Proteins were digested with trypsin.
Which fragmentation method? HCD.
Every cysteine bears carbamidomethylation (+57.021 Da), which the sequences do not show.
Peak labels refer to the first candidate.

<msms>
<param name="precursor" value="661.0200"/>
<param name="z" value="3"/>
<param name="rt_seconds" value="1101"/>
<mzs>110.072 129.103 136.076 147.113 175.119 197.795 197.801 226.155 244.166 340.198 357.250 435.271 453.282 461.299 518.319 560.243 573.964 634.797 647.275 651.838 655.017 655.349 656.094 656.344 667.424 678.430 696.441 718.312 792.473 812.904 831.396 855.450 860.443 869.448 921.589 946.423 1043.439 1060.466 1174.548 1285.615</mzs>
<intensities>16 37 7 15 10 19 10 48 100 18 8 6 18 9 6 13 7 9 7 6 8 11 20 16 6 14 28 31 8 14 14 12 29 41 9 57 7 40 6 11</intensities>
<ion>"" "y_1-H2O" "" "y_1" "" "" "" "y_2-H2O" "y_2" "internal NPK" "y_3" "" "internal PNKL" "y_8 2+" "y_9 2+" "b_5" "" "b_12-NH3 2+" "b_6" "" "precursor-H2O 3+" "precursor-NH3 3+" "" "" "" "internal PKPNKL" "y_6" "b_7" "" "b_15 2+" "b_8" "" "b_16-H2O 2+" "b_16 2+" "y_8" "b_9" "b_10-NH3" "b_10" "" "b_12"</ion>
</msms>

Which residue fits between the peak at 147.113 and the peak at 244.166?
The separation is 97.053, consistent with proline (P) at residue mass 97.053.

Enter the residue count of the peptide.
A total of 18 residues.

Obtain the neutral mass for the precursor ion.
The calculation (m/z − 1.00728) × 3 returns 1980.038 Da.

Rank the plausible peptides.
RNSSDSAIDNPKPNKLPK [0.99]

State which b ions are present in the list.
b5, b6, b7, b8, b9, b10, b12, b15 and b16.

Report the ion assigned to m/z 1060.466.
That's b_10 at m/z 1060.466, in other words the first 10 residues (RNSSDSAIDN), charge 1+.